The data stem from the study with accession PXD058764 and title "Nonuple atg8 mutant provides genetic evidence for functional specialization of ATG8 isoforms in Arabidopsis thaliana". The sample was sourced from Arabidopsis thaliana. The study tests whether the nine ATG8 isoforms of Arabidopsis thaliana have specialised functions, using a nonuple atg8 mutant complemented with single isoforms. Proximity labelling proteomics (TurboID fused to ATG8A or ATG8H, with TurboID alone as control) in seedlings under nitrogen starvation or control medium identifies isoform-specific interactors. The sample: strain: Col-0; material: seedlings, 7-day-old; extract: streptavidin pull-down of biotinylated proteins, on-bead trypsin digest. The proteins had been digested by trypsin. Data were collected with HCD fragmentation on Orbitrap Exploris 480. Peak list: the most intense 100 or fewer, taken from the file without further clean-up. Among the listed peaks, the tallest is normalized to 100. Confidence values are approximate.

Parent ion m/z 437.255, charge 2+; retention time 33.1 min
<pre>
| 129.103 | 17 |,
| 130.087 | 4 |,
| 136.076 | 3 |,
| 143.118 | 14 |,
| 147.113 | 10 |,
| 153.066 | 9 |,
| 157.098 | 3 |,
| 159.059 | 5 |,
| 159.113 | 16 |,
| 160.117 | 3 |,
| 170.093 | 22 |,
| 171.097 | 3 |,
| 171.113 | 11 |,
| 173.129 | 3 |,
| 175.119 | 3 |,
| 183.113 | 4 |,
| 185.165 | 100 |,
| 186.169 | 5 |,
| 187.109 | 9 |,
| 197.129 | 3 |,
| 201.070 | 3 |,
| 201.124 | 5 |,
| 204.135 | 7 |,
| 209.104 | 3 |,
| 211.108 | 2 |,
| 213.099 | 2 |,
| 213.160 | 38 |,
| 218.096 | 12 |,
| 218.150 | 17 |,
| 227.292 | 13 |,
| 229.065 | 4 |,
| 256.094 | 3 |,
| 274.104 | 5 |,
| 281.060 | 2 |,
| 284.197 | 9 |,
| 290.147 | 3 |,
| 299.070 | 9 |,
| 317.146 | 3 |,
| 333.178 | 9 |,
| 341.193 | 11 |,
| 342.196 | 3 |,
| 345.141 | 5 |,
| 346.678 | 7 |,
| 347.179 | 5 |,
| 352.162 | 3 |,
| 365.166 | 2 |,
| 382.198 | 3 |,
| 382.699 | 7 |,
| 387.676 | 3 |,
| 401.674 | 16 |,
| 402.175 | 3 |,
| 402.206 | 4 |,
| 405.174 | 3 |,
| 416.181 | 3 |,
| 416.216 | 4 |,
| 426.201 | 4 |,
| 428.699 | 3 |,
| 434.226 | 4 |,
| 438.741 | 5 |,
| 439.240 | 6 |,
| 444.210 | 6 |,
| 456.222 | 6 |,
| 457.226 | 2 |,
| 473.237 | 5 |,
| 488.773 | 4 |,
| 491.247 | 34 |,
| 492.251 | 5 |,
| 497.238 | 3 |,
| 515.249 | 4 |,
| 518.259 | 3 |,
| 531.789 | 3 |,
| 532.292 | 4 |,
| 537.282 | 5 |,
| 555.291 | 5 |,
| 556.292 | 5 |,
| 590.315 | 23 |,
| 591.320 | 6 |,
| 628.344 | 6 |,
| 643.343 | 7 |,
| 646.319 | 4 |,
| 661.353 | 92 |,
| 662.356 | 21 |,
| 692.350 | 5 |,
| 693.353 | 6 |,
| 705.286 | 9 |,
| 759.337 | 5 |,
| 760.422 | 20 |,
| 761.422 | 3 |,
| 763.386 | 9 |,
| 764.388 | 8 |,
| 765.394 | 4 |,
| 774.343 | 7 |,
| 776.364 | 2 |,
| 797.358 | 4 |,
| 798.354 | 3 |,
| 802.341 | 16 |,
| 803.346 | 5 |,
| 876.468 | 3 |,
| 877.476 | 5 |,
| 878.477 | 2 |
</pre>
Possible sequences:
1. IVAVGTDAK - 99%
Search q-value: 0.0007
Peak identities:
- y1-H2O, 129.103
- y1-NH3, 130.087
- int. VA-CO, 143.118
- y1, 147.113
- int. VG, 157.098
- int. VA, 171.113
- a2, 185.165
- a2 M+1, 186.169
- y2-NH3, 201.124
- y4-NH3²⁺, 209.104
- b2, 213.160
- y2, 218.150
- int. GTD-H2O, 256.094
- int. GTD, 274.104
- b3, 284.197
- y3, 333.178
- int. GTDA, 345.141
- y4-H2O, 416.216
- y4, 434.226
- y5-H2O, 473.237
- y5, 491.247
- y5 M+1, 492.251
- y6, 590.315
- y6 M+1, 591.320
- y7-H2O, 643.343
- y7, 661.353
- y7 M+1, 662.356
- y8, 760.422
- y8 M+1, 761.422